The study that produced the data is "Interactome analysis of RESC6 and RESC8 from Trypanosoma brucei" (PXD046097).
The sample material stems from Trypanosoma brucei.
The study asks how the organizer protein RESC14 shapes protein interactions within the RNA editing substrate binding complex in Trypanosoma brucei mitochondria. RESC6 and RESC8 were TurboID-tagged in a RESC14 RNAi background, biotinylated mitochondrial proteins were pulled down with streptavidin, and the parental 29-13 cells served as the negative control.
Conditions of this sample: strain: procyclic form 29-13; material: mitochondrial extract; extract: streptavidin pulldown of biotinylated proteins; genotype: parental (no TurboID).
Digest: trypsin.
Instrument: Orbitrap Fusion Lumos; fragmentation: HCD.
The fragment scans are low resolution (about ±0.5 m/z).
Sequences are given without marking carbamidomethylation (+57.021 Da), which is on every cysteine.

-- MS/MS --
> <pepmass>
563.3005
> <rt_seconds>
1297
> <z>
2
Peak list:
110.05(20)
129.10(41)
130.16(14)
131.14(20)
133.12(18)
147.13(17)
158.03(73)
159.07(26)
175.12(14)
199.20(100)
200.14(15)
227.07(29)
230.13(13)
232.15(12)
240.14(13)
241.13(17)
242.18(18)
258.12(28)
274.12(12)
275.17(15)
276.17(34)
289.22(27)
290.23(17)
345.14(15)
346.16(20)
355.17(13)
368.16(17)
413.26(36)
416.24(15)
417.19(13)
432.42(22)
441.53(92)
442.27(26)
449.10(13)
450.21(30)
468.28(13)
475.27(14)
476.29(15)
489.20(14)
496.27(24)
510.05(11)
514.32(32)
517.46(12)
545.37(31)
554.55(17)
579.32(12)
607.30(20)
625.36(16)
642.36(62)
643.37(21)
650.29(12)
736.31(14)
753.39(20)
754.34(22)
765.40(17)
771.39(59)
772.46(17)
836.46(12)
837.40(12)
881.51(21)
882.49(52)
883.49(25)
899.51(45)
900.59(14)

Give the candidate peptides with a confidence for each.
1. LLQEGATHEK - almost certain, 99%

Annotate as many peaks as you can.
110.05 = H immonium; 129.10 = y1-H2O; 147.13 = y1; 199.20 = a2; 227.07 = b2; 276.17 = y2; 355.17 = b3; 413.26 = y3; 450.21 = y8^2+; 496.27 = y4-H2O; 514.32 = y4; 554.55 = prec-H2O^2+; 625.36 = y6-NH3; 642.36 = y6; 643.37 = y6 isotope; 753.39 = y7-H2O; 754.34 = y7-NH3; 771.39 = y7; 772.46 = y7 isotope; 899.51 = y8; 900.59 = y8 isotope